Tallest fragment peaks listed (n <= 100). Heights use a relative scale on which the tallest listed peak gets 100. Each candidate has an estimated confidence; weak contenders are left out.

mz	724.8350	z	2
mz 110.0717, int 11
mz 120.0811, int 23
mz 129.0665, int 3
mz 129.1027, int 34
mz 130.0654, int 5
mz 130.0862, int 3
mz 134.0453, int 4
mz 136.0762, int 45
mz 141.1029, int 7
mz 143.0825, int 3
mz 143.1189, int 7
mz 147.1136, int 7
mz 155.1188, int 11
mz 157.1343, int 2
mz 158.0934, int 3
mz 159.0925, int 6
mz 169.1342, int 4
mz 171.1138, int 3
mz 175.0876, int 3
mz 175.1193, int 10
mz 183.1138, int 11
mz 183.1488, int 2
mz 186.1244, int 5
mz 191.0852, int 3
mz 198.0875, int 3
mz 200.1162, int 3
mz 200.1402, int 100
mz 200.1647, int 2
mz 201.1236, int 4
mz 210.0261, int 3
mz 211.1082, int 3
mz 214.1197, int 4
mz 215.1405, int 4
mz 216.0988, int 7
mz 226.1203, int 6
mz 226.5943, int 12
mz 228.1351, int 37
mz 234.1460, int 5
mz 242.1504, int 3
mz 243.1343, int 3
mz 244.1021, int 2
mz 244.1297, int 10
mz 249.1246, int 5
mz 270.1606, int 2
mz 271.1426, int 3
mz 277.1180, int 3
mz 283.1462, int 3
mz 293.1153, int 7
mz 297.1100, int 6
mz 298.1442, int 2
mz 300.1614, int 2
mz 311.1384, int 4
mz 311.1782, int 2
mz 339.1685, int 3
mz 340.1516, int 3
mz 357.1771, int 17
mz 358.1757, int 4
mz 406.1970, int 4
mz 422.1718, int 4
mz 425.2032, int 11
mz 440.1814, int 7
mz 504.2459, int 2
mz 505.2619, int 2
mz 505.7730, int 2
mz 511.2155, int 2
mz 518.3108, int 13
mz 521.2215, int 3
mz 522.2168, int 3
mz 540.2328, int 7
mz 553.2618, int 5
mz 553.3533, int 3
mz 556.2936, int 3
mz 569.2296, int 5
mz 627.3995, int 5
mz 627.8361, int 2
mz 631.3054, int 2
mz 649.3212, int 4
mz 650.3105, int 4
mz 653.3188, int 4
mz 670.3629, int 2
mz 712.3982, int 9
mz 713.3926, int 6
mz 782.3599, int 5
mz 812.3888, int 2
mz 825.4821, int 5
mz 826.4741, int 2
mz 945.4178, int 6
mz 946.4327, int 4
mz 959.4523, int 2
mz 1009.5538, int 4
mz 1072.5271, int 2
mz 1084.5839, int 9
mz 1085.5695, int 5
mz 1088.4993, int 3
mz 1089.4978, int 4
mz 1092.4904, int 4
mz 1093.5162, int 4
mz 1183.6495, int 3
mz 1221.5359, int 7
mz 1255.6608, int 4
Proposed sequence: NIEFYELDKYD
P(correct): 99%
Other possibilities: none
Formula: C67H93N13O23
Error: +3.3 ppm
Share of listed intensity explained: 52%
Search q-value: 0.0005
Precursor neutral mass: 1447.655 Da
Specificity: one end was not made by the enzyme
Residues whose order the peaks leave open: N1-I2
Fragment ions: [(134.0453, "y1"), (297.1100, "y2"), (425.2032, "y3"), (540.2328, "y4"), (653.3188, "y5"), (782.3599, "y6"), (945.4178, "y7"), (1092.4904, "y8"), (1221.5359, "y9"), (228.1351, "b2"), (357.1771, "b3"), (504.2459, "b4"), (522.2168, "y4-18"), (211.1082, "b2-17"), (339.1685, "b3-18"), (340.1516, "b3-17"), (649.3212, "b10-18^2"), (200.1402, "a2"), (215.1405, "int. IE-28"), (243.1343, "int. IE"), (244.1297, "int. DK"), (249.1246, "int. EF-28"), (277.1180, "int. EF"), (283.1462, "int. FY-28"), (293.1153, "int. YE"), (311.1384, "int. FY"), (406.1970, "int. YEL"), (422.1718, "int. EFY-18"), (440.1814, "int. EFY"), (569.2296, "int. EFYE"), (120.0811, "immonium F"), (136.0762, "immonium Y")]

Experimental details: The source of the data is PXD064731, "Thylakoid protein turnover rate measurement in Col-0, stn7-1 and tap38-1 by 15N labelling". Biological source: Arabidopsis thaliana. Sample details: strain: Col-0; genotype: wild type; treatment: 15N metabolic labelling. Proteins were cut into peptides with trypsin. Precursors were fragmented using HCD; instrument: Orbitrap Exploris 240.